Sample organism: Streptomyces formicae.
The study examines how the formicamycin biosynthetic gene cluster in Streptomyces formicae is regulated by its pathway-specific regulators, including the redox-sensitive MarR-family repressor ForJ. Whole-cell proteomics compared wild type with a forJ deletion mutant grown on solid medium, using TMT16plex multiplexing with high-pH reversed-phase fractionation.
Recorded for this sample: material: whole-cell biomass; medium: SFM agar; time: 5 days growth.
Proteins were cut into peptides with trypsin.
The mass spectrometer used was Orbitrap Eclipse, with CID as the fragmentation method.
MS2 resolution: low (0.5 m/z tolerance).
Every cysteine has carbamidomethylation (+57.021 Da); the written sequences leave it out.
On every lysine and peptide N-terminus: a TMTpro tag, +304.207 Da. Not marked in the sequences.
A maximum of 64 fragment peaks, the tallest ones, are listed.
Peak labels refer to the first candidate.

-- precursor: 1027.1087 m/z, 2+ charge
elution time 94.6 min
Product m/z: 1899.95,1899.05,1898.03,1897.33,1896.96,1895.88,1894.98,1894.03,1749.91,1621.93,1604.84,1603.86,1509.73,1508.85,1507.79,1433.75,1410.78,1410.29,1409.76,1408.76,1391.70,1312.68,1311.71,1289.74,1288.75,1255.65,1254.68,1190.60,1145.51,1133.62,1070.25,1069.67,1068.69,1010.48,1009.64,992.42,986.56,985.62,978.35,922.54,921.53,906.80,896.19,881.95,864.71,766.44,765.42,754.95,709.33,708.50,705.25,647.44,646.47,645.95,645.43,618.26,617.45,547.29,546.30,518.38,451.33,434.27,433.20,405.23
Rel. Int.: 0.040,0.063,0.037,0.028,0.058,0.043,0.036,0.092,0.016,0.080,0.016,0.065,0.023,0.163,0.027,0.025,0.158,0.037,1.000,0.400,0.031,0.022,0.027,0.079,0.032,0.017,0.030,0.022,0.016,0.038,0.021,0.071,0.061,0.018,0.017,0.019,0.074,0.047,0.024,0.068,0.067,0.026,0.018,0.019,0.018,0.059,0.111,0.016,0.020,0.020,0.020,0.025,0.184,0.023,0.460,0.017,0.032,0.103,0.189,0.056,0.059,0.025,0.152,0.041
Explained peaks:
- y1+ +K, 451.33
- y4+ +SGL, 708.50
- y5+ +G, 765.42
- y7+ +GV, 921.53
- y8+ +F, 1068.69
- y9+ +W, 1254.68
- y10+ +G, 1311.71
- y11+ +P, 1408.76
- y12+ +V, 1507.79
- b1+ +Q, 433.20
- b2+ +I, 546.30
- b3+ +V, 645.43
- b6+ +PGW, 985.62
- b9+ +FGV, 1288.75
- y11-NH3+, 1391.70
- y13-NH3+, 1603.86
- a1+, 405.23
- a2+, 518.38
- a3+, 617.45
- y5+ isotope, 766.44
- y9+ isotope, 1255.65
- y10+ isotope, 1312.68
- y13-NH3+ isotope, 1604.84
Peptide call: QIVPGWFGVGSGLK
Match confidence: 99%
Modified residues: only the fixed ones | Error: +0.5 ppm | Bonds covered: 10 of 13 | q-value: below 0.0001 | Protein match: Phosphoenolpyruvate carboxylase (ppc, A0A291Q9V6) | Residues: 760-773 | Precursor neutral mass: 2052.203 Da | Order not shown by the fragments: G8-V9, S11-L13